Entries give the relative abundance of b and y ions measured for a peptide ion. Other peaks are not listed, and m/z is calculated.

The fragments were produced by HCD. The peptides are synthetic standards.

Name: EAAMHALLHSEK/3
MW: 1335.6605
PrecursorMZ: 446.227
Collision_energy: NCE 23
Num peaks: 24
147.113 19 y1
201.087 10 b2
250.627 32 y4++
272.124 3 b3
276.155 2 y2
307.169 11 y5++
362.676 1 b7++
363.187 33 y3
363.711 8 y6++
399.229 29 y7++
467.759 100 y8++
500.246 38 y4
531.263 1 b10++
533.279 34 y9++
540.224 2 b5
568.798 74 y10++
595.785 32 b11++
604.316 25 y11++
611.261 1 b6
613.330 22 y5
724.345 3 b7
726.414 8 y6
797.452 8 y7
934.510 2 y8

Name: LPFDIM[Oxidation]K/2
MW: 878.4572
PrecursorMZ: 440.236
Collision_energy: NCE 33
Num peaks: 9
147.113 22 y1
211.144 9 b2
294.148 17 y2
383.694 100 y6++
407.232 14 y3
473.239 8 b4
522.259 17 y4
669.328 37 y5
766.380 20 y6

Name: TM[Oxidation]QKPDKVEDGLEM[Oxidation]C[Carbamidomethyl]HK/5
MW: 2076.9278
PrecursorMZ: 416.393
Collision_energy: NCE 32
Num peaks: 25
142.589 4 y2++
147.113 100 y1
249.090 32 b2
284.172 57 y2
296.123 23 y4++
360.644 29 y5++
377.149 13 b3
415.864 8 b11+++
444.202 75 y3
445.697 59 y7++
454.544 9 y11+++
503.210 44 y8++
525.238 77 y13+++
567.731 38 y9++
567.936 9 y14+++
591.238 71 y4
617.266 26 y10++
623.293 14 b11++
681.313 15 y11++
720.280 91 y5
738.827 19 y12++
787.353 13 y13++
833.364 9 y6
890.386 13 y7
1005.413 7 y8

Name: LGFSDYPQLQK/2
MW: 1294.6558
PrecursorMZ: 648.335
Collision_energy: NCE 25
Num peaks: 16
147.113 35 y1
171.113 31 b2
275.171 17 y2
318.181 26 b3
388.255 11 y3
405.213 16 b4
489.748 5 y8++
520.240 31 b5
563.282 44 y9++
613.367 100 y5
683.304 18 b6
776.430 46 y6
891.457 57 y7
978.489 85 y8
1125.557 12 y9
1182.579 19 y10

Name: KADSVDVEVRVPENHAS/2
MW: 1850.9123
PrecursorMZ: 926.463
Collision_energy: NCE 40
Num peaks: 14
200.139 58 b2
314.146 93 y3
315.166 68 b3
402.198 33 b4
428.189 33 y4
616.294 52 b6
654.284 100 y6
844.405 34 b8
909.454 29 y8
1008.522 88 y9
1099.574 26 b10
1137.565 54 y10
1236.633 62 y11
1351.660 65 y12

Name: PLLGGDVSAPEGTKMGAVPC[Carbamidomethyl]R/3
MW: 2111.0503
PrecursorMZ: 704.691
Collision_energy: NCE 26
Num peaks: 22
175.119 3 y1
211.144 56 b2
324.228 16 b3
432.202 15 y3
531.271 3 y4
538.771 7 y10++
553.298 7 b6
602.308 3 y5
651.818 23 y12++
659.329 14 y6
687.337 17 y13++
727.371 3 b15++
730.853 23 y14++
780.387 21 y15++
790.370 12 y7
810.436 7 b9
837.901 9 y16++
866.411 22 y17++
894.922 78 y18++
951.464 100 y19++
1008.006 15 y20++
1302.629 8 y12

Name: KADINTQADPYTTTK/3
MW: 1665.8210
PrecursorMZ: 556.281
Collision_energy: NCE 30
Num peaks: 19
147.113 23 y1
200.139 4 b2
315.166 7 b3
322.174 15 b6++
349.208 7 y3
355.690 38 y6++
386.203 9 b7++
413.203 12 y7++
428.250 17 b4
450.256 16 y4
542.293 17 b5
613.319 14 y5
643.341 18 b6
710.372 100 y6
771.400 16 b7
825.399 31 y7
842.437 7 b8
896.436 35 y8
957.464 13 b9